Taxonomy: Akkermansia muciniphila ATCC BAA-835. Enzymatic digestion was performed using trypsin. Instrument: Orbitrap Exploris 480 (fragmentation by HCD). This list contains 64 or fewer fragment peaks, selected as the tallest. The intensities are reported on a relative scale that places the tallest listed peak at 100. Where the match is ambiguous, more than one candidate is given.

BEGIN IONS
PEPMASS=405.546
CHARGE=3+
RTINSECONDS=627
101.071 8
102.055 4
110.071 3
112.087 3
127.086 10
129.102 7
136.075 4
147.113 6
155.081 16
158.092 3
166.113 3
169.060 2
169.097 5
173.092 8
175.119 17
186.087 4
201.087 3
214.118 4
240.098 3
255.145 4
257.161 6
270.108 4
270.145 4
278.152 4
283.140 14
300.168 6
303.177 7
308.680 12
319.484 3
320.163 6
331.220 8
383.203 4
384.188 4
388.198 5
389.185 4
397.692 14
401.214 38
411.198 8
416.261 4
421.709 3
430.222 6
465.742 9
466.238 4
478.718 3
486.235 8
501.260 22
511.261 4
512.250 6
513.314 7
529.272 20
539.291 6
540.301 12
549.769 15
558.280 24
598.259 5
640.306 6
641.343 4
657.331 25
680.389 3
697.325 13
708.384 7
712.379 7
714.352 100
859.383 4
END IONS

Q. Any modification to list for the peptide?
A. Modifications to report: none.

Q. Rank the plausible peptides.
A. {"VNAAQDLGDRR": "99%"}

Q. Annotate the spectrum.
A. 175.12 [y1 +R]; 331.22 [y2 +R]; 166.11 [y2(2+)]; 308.68 [y5(2+) +LGD]; 430.22 [y7(2+) +QD]; 465.74 [y8(2+) +A]; 501.26 [y9(2+) +A]; 558.28 [y10(2+) +N]; 214.12 [b2 +VN]; 158.09 [y1-NH3]; 300.17 [y5-NH3(2+)]; 714.35 [y6-NH3]; 421.71 [y7-NH3(2+)]; 549.77 [y10-NH3(2+)]; 466.24 [b5-H2O]; 512.25 [b10-NH3(2+)]; 257.16 [a3]; 186.09 [NA internal]; 101.07 [imm(Q)]; 112.09 [imm(R-NH3)]

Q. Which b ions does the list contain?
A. b2.

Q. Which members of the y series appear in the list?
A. y1, y2, y5, y7, y8, y9 and y10.

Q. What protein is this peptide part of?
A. Outer membrane autotransporter barrel domain protein (Amuc_1283, B2URM3), residues 2937 to 2947 (shared; other genes: 5).

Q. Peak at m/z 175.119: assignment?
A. At m/z 175.119: y1, corresponding to the last residue (R), charge 1+.